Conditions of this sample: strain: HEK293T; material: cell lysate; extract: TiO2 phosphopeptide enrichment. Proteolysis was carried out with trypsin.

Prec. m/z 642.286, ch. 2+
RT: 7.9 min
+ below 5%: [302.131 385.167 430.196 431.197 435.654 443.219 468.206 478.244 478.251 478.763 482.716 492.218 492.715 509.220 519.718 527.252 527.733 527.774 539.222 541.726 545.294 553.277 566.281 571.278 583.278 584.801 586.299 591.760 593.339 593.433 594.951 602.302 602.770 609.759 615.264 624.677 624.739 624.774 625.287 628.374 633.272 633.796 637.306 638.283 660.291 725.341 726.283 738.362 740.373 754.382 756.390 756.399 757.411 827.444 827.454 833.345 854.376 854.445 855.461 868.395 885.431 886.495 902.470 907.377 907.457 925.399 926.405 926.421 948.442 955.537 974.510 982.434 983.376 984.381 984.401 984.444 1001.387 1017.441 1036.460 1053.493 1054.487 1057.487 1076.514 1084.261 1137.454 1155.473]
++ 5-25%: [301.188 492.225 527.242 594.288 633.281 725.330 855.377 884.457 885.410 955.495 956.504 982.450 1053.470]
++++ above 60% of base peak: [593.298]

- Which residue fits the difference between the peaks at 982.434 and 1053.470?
  The difference is 71.036, which corresponds to alanine (A), residue mass 71.037.

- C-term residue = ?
  K, lysine.

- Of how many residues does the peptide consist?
  Residue count: 12.

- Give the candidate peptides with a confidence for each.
  TEAGAETRS[Phospho]PGK, probability 90%; alternatively TEAGAET[Phospho]RSPGK, probability 10%
Same sequence; the site is what is uncertain.

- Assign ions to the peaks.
  301.188: y(3), 725.330: y(6), 854.376: y(7), 925.399: y(8), 982.434: y(9), 1053.470: y(10), 527.242: y(10)(2+), 591.760: y(11)(2+), 302.131: b(3), 430.196: b(5), 660.291: b(7), 983.376: b(9), 1137.454: b(11), 756.399: y(7)-H3PO4, 827.444: y(8)-H3PO4, 884.457: y(9)-H3PO4, 482.716: y(9)-H2O(2+), 955.495: y(10)-H3PO4, 1036.460: y(10)-NH3, 478.251: y(10)-H3PO4(2+), 885.410: b(9)-H3PO4, 982.450: b(10)-H3PO4, 593.298: prec-H3PO4(2+), 633.281: prec-H2O(2+), 926.405: y(8) iso1, 956.504: y(10)-H3PO4 iso1

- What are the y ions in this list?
  y3, y6, y7, y8, y9, y10 and y11.

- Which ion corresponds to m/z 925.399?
  It is y(8) at m/z 925.399: the last 8 residues (AETRSPGK), charge 1+.

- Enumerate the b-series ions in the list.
  b3, b5, b7, b9 and b11.